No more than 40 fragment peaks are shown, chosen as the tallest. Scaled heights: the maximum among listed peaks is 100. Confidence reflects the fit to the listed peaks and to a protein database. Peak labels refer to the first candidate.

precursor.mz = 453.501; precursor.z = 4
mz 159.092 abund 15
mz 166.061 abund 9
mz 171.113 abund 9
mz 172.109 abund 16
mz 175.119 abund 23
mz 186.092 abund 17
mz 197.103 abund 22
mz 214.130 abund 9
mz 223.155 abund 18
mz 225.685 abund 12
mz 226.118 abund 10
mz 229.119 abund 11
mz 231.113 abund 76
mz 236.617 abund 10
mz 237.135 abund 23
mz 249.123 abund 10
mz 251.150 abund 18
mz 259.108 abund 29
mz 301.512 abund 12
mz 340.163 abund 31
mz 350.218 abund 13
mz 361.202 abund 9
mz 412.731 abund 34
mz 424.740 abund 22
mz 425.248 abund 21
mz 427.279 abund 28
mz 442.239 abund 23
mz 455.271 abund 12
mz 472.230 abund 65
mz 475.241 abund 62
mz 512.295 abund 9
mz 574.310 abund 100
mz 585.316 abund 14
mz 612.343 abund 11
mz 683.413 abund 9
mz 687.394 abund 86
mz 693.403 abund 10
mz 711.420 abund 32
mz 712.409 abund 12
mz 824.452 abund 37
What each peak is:
| m/z | ion |
|---|---|
| 159.092 | imm. W |
| 171.113 | int. GL |
| 175.119 | y1 |
| 214.130 | int. GR |
| 223.155 | int. HL-CO |
| 229.119 | int. ID |
| 236.617 | b4-H2O^2+ |
| 237.135 | int. VH |
| 249.123 | a2 |
| 251.150 | int. HL |
| 259.108 | b2-H2O |
| 350.218 | int. LVH |
| 361.202 | y2 |
| 412.731 | y7^2+ |
| 442.239 | int. GRID |
| 472.230 | b4-H2O |
| 475.241 | y4 |
| 512.295 | y14^3+ |
| 574.310 | y5 |
| 585.316 | b5-H2O |
| 687.394 | y6 |
| 824.452 | y7 |
Suggested sequence: EFGRIDGLVHLVGGWR
Reliability: 90%
Close rivals: none
Monoisotopic mass: 1809.9638 Da
Bond coverage: 7 of 15
Protein match: SDR family NAD(P)-dependent oxidoreductase (OGH68_04265, A0ABY6I1P9)
Protein positions: 87-102
Taxon: Streptomyces peucetius
Precursor neutral mass: 1809.975 Da
Residues the ladder does not order: E1-F2, G3-V9

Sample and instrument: Sample origin: Streptomyces peucetius subsp. caesius. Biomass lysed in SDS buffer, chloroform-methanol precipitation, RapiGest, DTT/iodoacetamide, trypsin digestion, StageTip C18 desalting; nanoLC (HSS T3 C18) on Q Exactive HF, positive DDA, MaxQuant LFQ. The peptides come from proteins digested with trypsin. Instrument = Q Exactive HF; fragmentation = HCD.